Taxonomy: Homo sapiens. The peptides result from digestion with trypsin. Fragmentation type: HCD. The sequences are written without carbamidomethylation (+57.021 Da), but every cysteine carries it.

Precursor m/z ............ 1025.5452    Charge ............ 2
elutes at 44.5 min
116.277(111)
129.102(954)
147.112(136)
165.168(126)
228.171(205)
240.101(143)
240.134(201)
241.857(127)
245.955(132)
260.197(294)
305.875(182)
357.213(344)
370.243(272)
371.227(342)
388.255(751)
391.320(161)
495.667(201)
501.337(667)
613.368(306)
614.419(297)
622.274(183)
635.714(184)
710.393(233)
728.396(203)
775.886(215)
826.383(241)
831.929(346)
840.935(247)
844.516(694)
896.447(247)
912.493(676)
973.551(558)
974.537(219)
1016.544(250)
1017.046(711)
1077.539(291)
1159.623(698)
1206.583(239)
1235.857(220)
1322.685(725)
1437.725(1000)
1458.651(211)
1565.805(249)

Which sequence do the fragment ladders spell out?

The precursor appears at m/z 1025.5452 with charge 2+; its neutral mass is 2049.076 Da.

y fragments, read from the C-terminus, starting with one water and one proton (19.018):
y1 147.112: +128.094 = K
y2 260.197: +113.085 = L/I
y3 388.255: +128.058 = Q
y4 501.337: +113.082 = L/I
y5 614.419: +113.082 = L/I
y7 844.516: +230.097 = possibly E + T, or M + V
y8 973.551: +129.035 = E
y9 1159.623: +186.072 = W
y10 1322.685: +163.062 = Y
y11 1437.725: +115.040 = D
y12 1565.805: +128.080 = K
MH+ - last y ion: 484.28 = a gap that this step does not resolve

The b-ion series, read from the N-terminus, with a start of 1.007 (one proton):
b2 228.171: +227.164 = possibly K + V
b3 357.213: +129.042 = E
b5 613.368: +256.155 = possibly K + Q
b6 728.396: +115.028 = D
b8 1077.539: +349.143 = possibly W + Y
b9 1206.583: +129.044 = E

From b 357.213, y 1565.805 and the neutral mass: 128.07 = Q

Putting the steps together: {227.164}EQKDYWE{230.097}LLQLK. This is not a full sequence. Each L may be isoleucine.

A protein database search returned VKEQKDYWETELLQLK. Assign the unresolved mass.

227.164 Da is VK, whose residues add up to 227.163.
230.097 Da is TE, whose residues add up to 230.090.
Calculated mass 2049.078 Da; observed 2049.076 Da.

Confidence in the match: secure, 99%
Identified fragments: y11 = 1437.725 | y1-H2O = 129.102 | y3 = 388.255 | y10 = 1322.685 | prec-NH3++ = 1017.046 | y9 = 1159.623 | y7 = 844.516 | y4 = 501.337 | y8 = 973.551 | b13++ = 831.929 | b3 = 357.213 | y3-NH3 = 371.227 | b5 = 613.368 | y5 = 614.419 | y2 = 260.197 | b8 = 1077.539 | y3-H2O = 370.243 | prec-H2O++ = 1016.544 | y12 = 1565.805 | b9 = 1206.583 | b6-H2O = 710.393 | b2 = 228.171 | b6 = 728.396 | y1 = 147.112